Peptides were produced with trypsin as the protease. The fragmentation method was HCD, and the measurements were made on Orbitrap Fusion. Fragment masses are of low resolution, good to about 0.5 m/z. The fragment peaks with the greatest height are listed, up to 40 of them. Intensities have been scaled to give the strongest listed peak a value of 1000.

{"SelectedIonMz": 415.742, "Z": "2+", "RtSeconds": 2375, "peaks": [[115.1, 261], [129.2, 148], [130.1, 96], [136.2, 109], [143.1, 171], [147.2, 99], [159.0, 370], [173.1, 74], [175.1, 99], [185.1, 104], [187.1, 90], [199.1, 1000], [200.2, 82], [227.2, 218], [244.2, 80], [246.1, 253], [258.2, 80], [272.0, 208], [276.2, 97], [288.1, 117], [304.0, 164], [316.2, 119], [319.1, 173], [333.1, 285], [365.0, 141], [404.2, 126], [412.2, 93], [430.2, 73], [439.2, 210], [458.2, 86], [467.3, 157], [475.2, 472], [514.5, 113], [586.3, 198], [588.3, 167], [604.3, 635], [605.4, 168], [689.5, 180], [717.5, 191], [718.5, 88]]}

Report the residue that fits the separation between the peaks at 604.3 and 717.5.
A residue mass of 113.1, that of leucine or isoleucine (L/I), matches the observed gap of 113.2.

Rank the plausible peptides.
IIEAAWK
Assignment confidence: 0.99

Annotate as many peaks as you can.
| m/z | ion |
|---|---|
| 129.2 | y1-18 |
| 147.2 | y1 |
| 159.0 | imm. W |
| 199.1 | a2 |
| 227.2 | b2 |
| 316.2 | y2-17 |
| 333.1 | y2 |
| 404.2 | y3 |
| 475.2 | y4 |
| 586.3 | y5-18 |
| 604.3 | y5 |
| 605.4 | y5 isotope |
| 717.5 | y6 |
| 718.5 | y6 isotope |

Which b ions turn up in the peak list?
b2.

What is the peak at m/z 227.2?
Identity of m/z 227.2: b2 - the first 2 residues (II), charge 1+.

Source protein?
HemY N-terminal domain-containing protein (TK0001_5587, A0A2N9AXW1), residues 283 to 289.